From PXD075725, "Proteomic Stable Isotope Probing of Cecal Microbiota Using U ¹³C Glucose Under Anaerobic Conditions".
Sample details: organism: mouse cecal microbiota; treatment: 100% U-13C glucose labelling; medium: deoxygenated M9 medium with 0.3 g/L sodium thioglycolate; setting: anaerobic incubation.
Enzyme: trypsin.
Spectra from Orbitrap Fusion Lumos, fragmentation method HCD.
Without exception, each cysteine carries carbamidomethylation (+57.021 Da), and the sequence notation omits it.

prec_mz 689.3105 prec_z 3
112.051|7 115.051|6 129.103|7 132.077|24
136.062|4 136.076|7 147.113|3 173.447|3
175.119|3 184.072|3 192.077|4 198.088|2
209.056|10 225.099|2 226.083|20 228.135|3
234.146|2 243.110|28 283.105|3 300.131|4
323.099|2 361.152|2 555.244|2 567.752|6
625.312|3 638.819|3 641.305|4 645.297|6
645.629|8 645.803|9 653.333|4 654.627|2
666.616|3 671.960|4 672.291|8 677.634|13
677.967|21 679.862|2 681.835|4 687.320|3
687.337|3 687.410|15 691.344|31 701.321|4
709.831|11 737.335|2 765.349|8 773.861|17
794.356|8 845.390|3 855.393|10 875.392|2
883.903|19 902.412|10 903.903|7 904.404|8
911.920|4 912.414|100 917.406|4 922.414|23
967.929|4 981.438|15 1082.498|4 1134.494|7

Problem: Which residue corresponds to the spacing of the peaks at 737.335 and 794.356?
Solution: It works out to 57.021, which fits glycine (G) (residue mass 57.021).

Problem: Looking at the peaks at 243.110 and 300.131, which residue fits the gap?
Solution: Difference 57.021, in line with glycine (G) (residue mass 57.021).

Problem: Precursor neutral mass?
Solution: The calculation (m/z − 1.00728) × 3 returns 2064.910 Da.

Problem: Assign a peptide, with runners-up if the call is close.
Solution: NQGGYQQRPN(deam)QGGYNNNR
Confidence: very high, 98%
Alternative assignments: -

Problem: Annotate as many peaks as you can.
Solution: {"175.12": "y1", "737.34": "y6", "794.36": "y7", "922.41": "y8", "1134.49": "y10", "567.75": "y10 2+", "645.80": "y11 2+", "709.83": "y12 2+", "773.86": "y13 2+", "855.39": "y14 2+", "883.90": "y15 2+", "912.41": "y16 2+", "243.11": "b2", "300.13": "b3", "701.32": "y12-NH3 2+", "765.35": "y13-NH3 2+", "875.39": "y15-NH3 2+", "903.90": "y16-NH3 2+", "967.93": "y17-NH3 2+", "225.10": "b2-H2O", "226.08": "b2-NH3", "283.11": "b3-NH3", "115.05": "GG internal", "136.08": "imm. Y", "904.40": "y16-NH3 2+ 13C"}

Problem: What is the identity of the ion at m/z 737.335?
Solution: What appears at m/z 737.335 is y6, namely the last 6 residues (GYNNNR), charge 1+.

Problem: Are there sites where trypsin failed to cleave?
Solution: No missed cleavages.

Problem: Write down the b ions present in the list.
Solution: b2 and b3.

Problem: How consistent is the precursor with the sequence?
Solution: A theoretical m/z of 689.3110 puts the error at -0.7 ppm.